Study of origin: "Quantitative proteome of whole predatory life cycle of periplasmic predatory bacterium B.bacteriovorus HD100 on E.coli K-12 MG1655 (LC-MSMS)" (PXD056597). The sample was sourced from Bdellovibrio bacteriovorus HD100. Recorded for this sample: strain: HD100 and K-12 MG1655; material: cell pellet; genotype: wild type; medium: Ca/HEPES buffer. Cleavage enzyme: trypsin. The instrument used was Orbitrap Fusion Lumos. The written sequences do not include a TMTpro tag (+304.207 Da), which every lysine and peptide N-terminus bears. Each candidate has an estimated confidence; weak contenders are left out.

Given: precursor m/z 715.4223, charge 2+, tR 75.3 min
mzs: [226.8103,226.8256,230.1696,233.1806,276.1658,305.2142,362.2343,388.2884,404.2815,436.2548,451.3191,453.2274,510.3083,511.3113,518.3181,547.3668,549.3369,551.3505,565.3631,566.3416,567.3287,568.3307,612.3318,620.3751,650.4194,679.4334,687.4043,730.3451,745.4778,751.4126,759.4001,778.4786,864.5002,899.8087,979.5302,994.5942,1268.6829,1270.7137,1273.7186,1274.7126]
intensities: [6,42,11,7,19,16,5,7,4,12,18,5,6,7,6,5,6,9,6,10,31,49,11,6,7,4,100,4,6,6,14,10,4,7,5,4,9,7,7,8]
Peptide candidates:
1) MIAMIDK | confident, 99%
Theoretical neutral mass: 1428.8330 Da; Precursor mass error: -2.0 ppm; Bonds covered: 6 of 6; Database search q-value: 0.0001; Organism: Bdellovibrio bacteriovorus; Measured neutral mass: 1428.830 Da
Peaks accounted for: 451.3191 y1 | 305.2142 intact tag | 436.2548 b1 | 566.3416 y2 | 620.3751 b3 | 549.3369 b2 | 751.4126 b4 | 979.5302 b6 | 864.5002 b5 | 994.5942 y6 | 679.4334 y3